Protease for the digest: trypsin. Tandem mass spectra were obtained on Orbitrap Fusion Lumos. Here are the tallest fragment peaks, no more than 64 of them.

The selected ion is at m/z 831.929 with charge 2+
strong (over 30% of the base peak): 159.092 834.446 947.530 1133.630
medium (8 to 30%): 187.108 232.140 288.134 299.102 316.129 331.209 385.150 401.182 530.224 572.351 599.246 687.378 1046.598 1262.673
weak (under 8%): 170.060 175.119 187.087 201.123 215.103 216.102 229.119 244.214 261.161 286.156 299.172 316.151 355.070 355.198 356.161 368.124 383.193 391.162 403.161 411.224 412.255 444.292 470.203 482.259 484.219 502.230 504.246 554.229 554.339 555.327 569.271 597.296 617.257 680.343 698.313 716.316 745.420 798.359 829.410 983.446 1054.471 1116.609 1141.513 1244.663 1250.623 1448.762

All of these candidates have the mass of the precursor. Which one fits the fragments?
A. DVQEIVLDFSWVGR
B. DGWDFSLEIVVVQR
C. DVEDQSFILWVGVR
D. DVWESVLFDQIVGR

DVWESVLFDQIVGR, listed as D. b and y ions matched to peaks: 5 for A, 1 for B, 4 for C and 17 for D.

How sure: 0.99
Labelled peaks: immonium W at 159.092 | y1 at 175.119 | a2 at 187.108 | b2 at 215.103 | y2 at 232.140 | internal LF at 261.161 | internal VW at 286.156 | internal WE-CO at 288.134 | internal WE at 316.129 | internal ESV at 316.151 | y3 at 331.209 | internal WES-H2O at 385.150 | internal FDQ at 391.162 | b3 at 401.182 | internal WES at 403.161 | y4 at 444.292 | a4 at 502.230 | internal LFDQ at 504.246 | b4 at 530.224 | y5-NH3 at 555.327 | y5 at 572.351 | b5-H2O at 599.246 | b5 at 617.257 | y6 at 687.378 | b6-H2O at 698.313 | b7 at 829.410 | y7 at 834.446 | y8 at 947.530 | y9 at 1046.598 | y10-NH3 at 1116.609 | y10 at 1133.630 | y11-H2O at 1244.663 | y11 at 1262.673 | y12 at 1448.762
Probable second peptide in the scan: QAVIIGYFSDASVSAGQNSDATYK, 3+, precursor 831.40. Ions: b3 at 299.172 | y3 at 411.224 | b4 at 412.255 | y4 at 482.259 | b7 at 745.420 | y7 at 798.359 | y9 at 983.446 | y11 at 1141.513